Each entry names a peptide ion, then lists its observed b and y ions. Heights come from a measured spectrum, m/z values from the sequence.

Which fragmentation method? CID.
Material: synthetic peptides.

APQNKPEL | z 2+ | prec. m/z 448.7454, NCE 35
- 169.097 | 4 (b2)
- 243.650 | 2 (y4++)
- 358.197 | 8 (y3)
- 364.701 | 7 (y6++)
- 383.198 | 10 (b7++)
- 411.199 | 2 (b4)
- 413.227 | 100 (y7++)
- 486.292 | 3 (y4)
- 539.294 | 4 (b5)
- 600.335 | 13 (y5)
- 728.394 | 12 (y6)
- 765.389 | 5 (b7)

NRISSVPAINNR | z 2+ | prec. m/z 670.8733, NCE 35
- 271.151 | 13 (b2)
- 289.162 | 2 (y2)
- 342.693 | 2 (y6++)
- 377.714 | 2 (b7++)
- 384.235 | 5 (b3)
- 403.205 | 8 (y3)
- 413.233 | 5 (b8++)
- 435.743 | 2 (y8++)
- 469.775 | 2 (b9++)
- 471.267 | 4 (b4)
- 479.259 | 2 (y9++)
- 516.289 | 8 (y4)
- 526.796 | 6 (b10++)
- 535.801 | 4 (y10++)
- 558.299 | 14 (b5)
- 583.817 | 5 (b11++)
- 587.326 | 6 (y5)
- 613.852 | 15 (y11++)
- 657.368 | 37 (b6)
- 684.379 | 100 (y6)
- 754.421 | 4 (b7)
- 783.447 | 14 (y7)
- 825.458 | 17 (b8)
- 870.479 | 19 (y8)
- 938.542 | 24 (b9)
- 957.511 | 46 (y9)
- 1052.585 | 16 (b10)
- 1070.595 | 51 (y10)
- 1166.628 | 16 (b11)

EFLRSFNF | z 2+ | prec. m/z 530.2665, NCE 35
- 166.086 | 56 (y1)
- 277.118 | 9 (b2)
- 280.129 | 28 (y2)
- 335.669 | 3 (y5++)
- 390.202 | 8 (b3)
- 392.211 | 9 (y6++)
- 427.198 | 8 (y3)
- 447.727 | 100 (b7++)
- 465.745 | 22 (y7++)
- 514.230 | 16 (y4)
- 546.303 | 9 (b4)
- 633.336 | 5 (b5)
- 670.331 | 11 (y5)
- 780.404 | 18 (b6)
- 783.415 | 14 (y6)
- 894.447 | 78 (b7)
- 930.483 | 4 (y7)

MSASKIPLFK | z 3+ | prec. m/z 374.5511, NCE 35
- 147.113 | 2 (y1)
- 219.080 | 7 (b2)
- 253.126 | 21 (b5++)
- 294.181 | 2 (y2)
- 309.668 | 12 (b6++)
- 358.194 | 2 (b7++)
- 407.265 | 2 (y3)
- 416.768 | 6 (y7++)
- 452.287 | 34 (y8++)
- 488.270 | 2 (b9++)
- 495.803 | 100 (y9++)
- 504.318 | 22 (y4)
- 505.244 | 14 (b5)
- 617.402 | 2 (y5)
- 618.328 | 5 (b6)